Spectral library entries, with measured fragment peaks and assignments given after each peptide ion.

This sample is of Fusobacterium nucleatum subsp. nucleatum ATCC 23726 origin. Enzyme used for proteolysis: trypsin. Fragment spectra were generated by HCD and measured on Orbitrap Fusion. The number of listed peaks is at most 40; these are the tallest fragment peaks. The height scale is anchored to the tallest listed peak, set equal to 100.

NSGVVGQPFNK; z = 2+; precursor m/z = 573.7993
129.066 [5], 129.102 [12] <y1-H2O>, 147.113 [6] <y1>,
157.060 [12], 173.439 [12], 174.087 [26] <a2>,
184.071 [8] <b2-H2O>, 185.055 [5] <b2-NH3>, 202.082 [69] <b2>,
217.134 [7] <PF-CO internal>, 226.118 [8] <QP internal>, 241.094 [10] <b3-H2O>,
242.080 [7] <b3-NH3>, 244.129 [12] <y2-NH3>, 245.129 [9] <PF internal>,
259.104 [50] <b3>, 261.156 [23] <y2>, 285.157 [7] <VGQ internal>,
312.167 [5], 313.152 [9], 330.178 [13] <a4>,
340.163 [4] <b4-H2O>, 341.148 [6] <b4-NH3>, 358.174 [18] <b4>,
359.173 [17] <PFN internal>, 360.163 [9], 377.181 [5],
408.226 [6] <y3>, 487.261 [6], 488.252 [14] <y4-NH3>,
505.278 [100] <y4>, 615.322 [4], 616.315 [8] <y5-NH3>,
673.331 [4] <y6-NH3>, 690.356 [42] <y6>, 772.406 [4] <y7-NH3>,
789.425 [48] <y7>, 808.401 [4], 888.490 [7] <y8>,
945.513 [17] <y9>
Estimated confidence: high